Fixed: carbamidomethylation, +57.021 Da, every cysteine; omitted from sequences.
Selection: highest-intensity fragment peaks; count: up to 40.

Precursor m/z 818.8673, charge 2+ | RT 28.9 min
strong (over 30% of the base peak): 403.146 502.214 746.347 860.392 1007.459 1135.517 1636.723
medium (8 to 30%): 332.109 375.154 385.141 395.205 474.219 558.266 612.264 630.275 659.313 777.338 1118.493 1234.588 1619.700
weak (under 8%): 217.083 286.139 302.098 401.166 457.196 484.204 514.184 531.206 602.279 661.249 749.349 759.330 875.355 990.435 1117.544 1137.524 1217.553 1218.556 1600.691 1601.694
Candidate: TDDAVQFNSTYGYR (99%)
Modifications: none | Precursor mass error: +2.2 ppm | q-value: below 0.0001 | Residues the ladder does not order: T1-D2, G12-R14
Explained peaks: y3 +GYR 395.205, y4 +Y 558.266, y5 +T 659.313, y6 +S 746.347, y7 +N 860.392, y8 +F 1007.459, y9 +Q 1135.517, y10 +V 1234.588, b2 +TD 217.083, b3 +D 332.109, b4 +A 403.146, b5 +V 502.214, b6 +Q 630.275, b7 +F 777.338, y8-NH3 990.435, y9-NH3 1118.493, y10-NH3 1217.553, b4-H2O 385.141, b5-H2O 484.204, b6-H2O 612.264, b7-H2O 759.330, a4 375.154, a5 474.219, a6 602.279, a7 749.349, precursor 1636.723, DAV internal 286.139, DDA internal 302.098, DDAV internal 401.166, y10-NH3 iso1 1218.556

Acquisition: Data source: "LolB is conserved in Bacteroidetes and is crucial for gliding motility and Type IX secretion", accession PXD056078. Organism(s): Flavobacterium johnsoniae. The protein sample was treated with trypsin for digestion. MS instrument: timsTOF Pro.